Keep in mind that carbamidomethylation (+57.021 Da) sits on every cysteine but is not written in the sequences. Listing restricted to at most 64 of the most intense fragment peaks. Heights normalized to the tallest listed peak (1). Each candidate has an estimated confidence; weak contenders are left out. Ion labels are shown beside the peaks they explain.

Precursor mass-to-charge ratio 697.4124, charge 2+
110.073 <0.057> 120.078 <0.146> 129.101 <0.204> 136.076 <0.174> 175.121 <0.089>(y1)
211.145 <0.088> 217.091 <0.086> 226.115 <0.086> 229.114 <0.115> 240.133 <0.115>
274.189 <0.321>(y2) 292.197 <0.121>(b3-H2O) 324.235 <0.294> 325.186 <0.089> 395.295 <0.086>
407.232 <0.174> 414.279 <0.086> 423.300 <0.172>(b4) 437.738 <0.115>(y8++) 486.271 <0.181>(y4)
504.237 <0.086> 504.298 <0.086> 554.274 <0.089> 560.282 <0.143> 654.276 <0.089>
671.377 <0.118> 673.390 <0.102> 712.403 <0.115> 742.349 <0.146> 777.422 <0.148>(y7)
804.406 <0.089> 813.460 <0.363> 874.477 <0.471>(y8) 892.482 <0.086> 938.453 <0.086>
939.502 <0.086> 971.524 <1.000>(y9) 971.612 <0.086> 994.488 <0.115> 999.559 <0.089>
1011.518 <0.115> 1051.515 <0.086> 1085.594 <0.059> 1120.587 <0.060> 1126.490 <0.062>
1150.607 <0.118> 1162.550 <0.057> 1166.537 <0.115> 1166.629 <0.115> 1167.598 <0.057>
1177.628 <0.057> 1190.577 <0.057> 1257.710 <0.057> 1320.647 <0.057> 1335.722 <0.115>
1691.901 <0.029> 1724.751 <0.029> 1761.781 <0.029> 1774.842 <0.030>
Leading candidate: VPLLPPPPPPDVR
Posterior probability: 99%
Other possibilities: none in contention
Monoisotopic mass: 1392.8129 Da
Precursor error: -1.9 ppm
Matched intensity: 34%
Bonds covered: 6 of 12
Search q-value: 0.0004
Neutral mass: 1392.810 Da

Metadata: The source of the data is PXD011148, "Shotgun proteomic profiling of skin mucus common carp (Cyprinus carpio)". The origin of the sample is Cyprinus carpio. The proteins were cleaved with trypsin. Spectrometer: TripleTOF 5600.